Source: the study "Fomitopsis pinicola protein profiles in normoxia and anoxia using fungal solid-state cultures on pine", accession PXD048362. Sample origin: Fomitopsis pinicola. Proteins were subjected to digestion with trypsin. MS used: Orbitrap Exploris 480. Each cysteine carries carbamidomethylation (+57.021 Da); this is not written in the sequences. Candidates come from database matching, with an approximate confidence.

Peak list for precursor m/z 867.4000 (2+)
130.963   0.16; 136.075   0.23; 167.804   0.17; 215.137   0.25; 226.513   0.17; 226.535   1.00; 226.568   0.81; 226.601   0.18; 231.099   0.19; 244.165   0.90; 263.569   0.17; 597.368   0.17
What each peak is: y2+ +PK (244.165); b2+ +LT (215.137); Imm-Y (136.075)
Best candidate: LTEDDEYQGYYIPK
Estimated probability: 0.60
Precursor neutral mass: 1732.785 Da